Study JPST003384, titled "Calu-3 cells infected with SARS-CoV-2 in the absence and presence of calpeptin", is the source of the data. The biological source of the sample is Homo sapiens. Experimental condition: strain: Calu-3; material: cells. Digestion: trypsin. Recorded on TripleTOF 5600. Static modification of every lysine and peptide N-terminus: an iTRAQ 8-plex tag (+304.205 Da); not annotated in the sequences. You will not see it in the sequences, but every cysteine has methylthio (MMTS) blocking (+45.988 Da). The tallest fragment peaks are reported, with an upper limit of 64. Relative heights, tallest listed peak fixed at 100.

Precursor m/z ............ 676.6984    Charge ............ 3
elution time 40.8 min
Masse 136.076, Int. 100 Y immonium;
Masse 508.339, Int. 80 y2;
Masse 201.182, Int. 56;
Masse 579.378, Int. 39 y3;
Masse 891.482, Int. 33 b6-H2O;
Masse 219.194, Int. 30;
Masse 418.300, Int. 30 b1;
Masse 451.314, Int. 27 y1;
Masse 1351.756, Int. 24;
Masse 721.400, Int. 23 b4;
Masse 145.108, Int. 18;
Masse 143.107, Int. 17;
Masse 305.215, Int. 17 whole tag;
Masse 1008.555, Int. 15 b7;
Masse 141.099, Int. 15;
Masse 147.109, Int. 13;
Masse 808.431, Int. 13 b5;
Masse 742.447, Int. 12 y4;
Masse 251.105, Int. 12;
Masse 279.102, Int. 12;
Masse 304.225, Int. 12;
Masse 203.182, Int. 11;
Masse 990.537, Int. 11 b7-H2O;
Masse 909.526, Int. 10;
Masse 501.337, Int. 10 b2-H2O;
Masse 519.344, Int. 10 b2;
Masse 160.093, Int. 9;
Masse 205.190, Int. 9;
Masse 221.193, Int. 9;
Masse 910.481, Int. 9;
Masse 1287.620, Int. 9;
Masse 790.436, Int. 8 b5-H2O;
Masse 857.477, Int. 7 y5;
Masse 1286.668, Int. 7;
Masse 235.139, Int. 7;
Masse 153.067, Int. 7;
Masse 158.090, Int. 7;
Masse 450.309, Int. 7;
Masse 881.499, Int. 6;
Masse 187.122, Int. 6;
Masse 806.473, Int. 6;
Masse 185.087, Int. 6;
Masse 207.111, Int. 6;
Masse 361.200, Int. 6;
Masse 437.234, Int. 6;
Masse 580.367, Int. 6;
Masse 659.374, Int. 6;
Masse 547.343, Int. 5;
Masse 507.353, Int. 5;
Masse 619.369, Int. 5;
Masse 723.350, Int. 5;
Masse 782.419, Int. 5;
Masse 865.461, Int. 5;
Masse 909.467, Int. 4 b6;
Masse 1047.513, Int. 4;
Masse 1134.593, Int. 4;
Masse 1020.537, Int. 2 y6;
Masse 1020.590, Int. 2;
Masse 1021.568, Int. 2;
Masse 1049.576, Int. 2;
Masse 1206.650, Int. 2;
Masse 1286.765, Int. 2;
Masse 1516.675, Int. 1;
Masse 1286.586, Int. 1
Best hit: LTSDSTVYDYAGK
Probability correct: 99%
Runners-up: none
Formula: C76[13C]14H142N20[15N]2O30
Theoretical neutral mass: 2027.0673 Da
Precursor error: +3.0 ppm
Backbone bonds with an ion: 11 of 12
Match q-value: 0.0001
Protein match: Cytochrome c oxidase subunit 7A2-like, mitochondrial (COX7A2L, O14548)
Measured neutral mass: 2027.073 Da
Order not fixed by the main ion series: S3-D4